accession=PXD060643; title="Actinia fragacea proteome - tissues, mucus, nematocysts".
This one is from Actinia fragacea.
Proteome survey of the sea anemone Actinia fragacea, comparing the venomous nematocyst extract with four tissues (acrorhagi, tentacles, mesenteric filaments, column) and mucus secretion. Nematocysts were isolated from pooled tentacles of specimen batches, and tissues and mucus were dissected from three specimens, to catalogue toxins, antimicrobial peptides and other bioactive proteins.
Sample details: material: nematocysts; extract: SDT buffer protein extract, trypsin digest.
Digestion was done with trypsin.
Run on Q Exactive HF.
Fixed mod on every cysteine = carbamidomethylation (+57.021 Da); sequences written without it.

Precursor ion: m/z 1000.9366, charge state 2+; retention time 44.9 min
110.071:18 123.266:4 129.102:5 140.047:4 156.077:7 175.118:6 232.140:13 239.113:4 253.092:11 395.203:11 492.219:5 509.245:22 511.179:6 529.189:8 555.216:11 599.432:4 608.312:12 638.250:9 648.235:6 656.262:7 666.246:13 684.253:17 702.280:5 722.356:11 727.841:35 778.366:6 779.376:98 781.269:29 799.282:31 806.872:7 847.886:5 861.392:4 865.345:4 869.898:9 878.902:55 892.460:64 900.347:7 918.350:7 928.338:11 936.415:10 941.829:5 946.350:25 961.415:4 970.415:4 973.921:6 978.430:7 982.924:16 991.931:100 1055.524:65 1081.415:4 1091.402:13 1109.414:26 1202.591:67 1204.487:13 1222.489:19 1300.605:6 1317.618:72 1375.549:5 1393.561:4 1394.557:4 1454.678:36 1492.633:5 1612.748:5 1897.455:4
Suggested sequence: EDGSGTHDFYIGNVNYGR
Probability: 99%
Other candidates: nothing close
Modified residues: none | Molecular formula: C86H121N25O31 | Share of listed intensity explained: 89% | Bond coverage: 16 of 17 | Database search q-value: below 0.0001
Fragment annotation: 110.071 Imm-H, 175.118 y1+, 232.140 y2+, 239.113 int. TH, 253.092 int. HD, 395.203 y3+, 492.219 y4-NH3+, 509.245 y4+, 529.189 b6-H2O+, 555.216 b10++, 608.312 y5+, 656.262 a7+, 666.246 b7-H2O+, 684.253 b7+, 722.356 y6+, 727.841 y12++, 778.366 y13++, 779.376 y7+, 781.269 b8-H2O+, 799.282 b8+, 806.872 y14++, 869.898 y16-H2O++, 878.902 y16++, 892.460 y8+, 918.350 a9+, 928.338 b9-H2O+, 936.415 y17++, 946.350 b9+, 991.931 precursor-H2O++, 1055.524 y9+, 1081.415 a10+, 1091.402 b10-H2O+, 1109.414 b10+, 1202.591 y10+, 1204.487 b11-H2O+, 1222.489 b11+, 1317.618 y11+, 1375.549 b13-H2O+, 1393.561 b13+, 1394.557 b13+ M+1, 1454.678 y12+, 1492.633 b14+, 1612.748 y14+